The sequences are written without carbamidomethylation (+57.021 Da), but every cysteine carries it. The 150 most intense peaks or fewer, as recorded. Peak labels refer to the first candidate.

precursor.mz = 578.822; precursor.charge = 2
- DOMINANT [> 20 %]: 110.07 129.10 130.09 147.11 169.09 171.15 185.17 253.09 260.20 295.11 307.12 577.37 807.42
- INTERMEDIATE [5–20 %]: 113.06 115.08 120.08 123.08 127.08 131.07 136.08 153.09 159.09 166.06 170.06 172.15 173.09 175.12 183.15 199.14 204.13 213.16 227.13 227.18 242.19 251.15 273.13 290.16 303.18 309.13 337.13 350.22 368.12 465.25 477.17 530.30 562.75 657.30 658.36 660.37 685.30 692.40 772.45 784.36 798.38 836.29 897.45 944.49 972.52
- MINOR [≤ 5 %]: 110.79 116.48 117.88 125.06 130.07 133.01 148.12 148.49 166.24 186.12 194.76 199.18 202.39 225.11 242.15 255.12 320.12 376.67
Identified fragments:
110.07: imm. H
147.11: y1
129.10: y1-H2O
185.17: a2
130.09: y1-NH3
260.20: y2
807.42: y7
253.09: internal-HD
120.08: imm. F
251.15: internal-LH
897.45: b8
350.22: b3
784.36: b7
368.12: internal-HDN(+0.98)
944.49: y8
692.40: y6
213.16: b2
242.19: y2-H2O
227.18: internal-II
465.25: b4
320.12: internal-N(+0.98)FG
199.18: internal-II-CO
148.12: y1+i
Plausible peptides: {"VLHDN(+0.98)FGIIK": 0.95}
Formula: C54H85N13O15
Monoisotopic mass: 1155.6288 Da
Share of listed intensity explained: 53%
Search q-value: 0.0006
Precursor neutral mass: 1155.629 Da
Order not fixed by the main ion series: V1-L2, N5-G7

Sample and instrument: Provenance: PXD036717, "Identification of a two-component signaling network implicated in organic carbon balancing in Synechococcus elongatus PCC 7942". This sample is of Synechococcus elongatus PCC 7942 = FACHB-805 origin. APEX2 proximity labeling with biotin phenol and H2O2, streptavidin enrichment, SDS-PAGE, in-gel trypsin digestion; nanoLC C18 with Easy-nLC 1000, Q Exactive, top-15 DDA with HCD. The sample: strain: PCC 7942; material: cells; genotype: sucrose export strain (CscB-SPS); extract: streptavidin-enriched biotinylated proteins; comparison: RpaA-APEX2 bait versus parent strain without fusion. The enzyme used for digestion was trypsin. Instrument | Q Exactive. Where isotope peaks gave a fragment's charge, it was converted to its singly charged m/z.